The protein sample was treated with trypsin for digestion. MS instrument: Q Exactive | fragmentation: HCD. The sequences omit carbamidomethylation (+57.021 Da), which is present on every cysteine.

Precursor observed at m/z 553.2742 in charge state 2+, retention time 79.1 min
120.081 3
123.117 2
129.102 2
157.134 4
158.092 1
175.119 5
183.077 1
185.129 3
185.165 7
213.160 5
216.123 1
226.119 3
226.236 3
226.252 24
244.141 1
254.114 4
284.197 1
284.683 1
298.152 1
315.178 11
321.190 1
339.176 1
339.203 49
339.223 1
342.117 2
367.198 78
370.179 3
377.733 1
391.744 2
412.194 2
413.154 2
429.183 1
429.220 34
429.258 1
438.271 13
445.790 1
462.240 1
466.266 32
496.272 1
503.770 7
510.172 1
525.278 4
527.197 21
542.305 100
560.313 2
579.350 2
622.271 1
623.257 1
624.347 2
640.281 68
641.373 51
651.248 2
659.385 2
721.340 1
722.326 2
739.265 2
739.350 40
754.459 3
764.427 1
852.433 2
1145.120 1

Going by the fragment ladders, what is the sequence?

Precursor m/z 553.2742 at 2+ works out to 1104.534 Da neutral mass.

The y ladder begins at 19.018 (water plus a proton) and is read from the C-terminus:
y1 175.119: +156.101 = R
y2 342.117: +166.998 = S(+79.97)
y3 413.154: +71.037 = A
y4 527.197: +114.043 = N
y5 640.281: +113.084 = L/I
y6 739.350: +99.069 = V
y7 852.433: +113.083 = L/I
From the final y ion to the whole peptide (MH+): 253.11 = an unresolved gap

b fragments, read from the N-terminus, starting with one proton (1.007):
b? 183.077: +182.070 = an unresolved gap
b? 254.114: +71.037 = A
b? 367.198: +113.084 = L/I
b? 466.266: +99.068 = V
b? 579.350: +113.084 = L/I
b? 764.427: +185.077 = a gap (could be A + N, or G + Q, in either order)
Last b -> MH+ - H2O (whole peptide): 323.10 = a gap (could be C(+57.02) + Y, in either order)

What the steps support is [182.070]ALVLNAS[+79.9663]R; they leave the rest open. L is written for L/I.

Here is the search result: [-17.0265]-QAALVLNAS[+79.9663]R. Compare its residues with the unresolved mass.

Gap 182.070 -> [-17.0265]-QA (182.069)
The peptide's calculated mass is 1104.533 Da.

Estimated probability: 0.99
Annotated peaks:
* 175.119 = y1
* 342.117 = y2
* 413.154 = y3
* 527.197 = y4
* 640.281 = y5
* 739.350 = y6
* 370.179 = y6++
* 852.433 = y7
* 462.240 = y8++
* 183.077 = b2
* 254.114 = b3
* 367.198 = b4
* 466.266 = b5
* 579.350 = b6
* 764.427 = b8
* 158.092 = y1-NH3
* 244.141 = y2-H3PO4
* 315.178 = y3-H3PO4
* 429.220 = y4-H3PO4
* 510.172 = y4-NH3
* 542.305 = y5-H3PO4
* 622.271 = y5-H2O
* 623.257 = y5-NH3
* 641.373 = y6-H3PO4
* 721.340 = y6-H2O
* 722.326 = y6-NH3
* 321.190 = y6-H3PO4++
* 754.459 = y7-H3PO4
* 377.733 = y7-H3PO4++
* 226.119 = a3
* 339.203 = a4
* 438.271 = a5
* 157.134 = AL-CO internal
* 185.129 = AL internal
* 185.165 = LV-CO internal
* 213.160 = LV internal
* 284.197 = ALV internal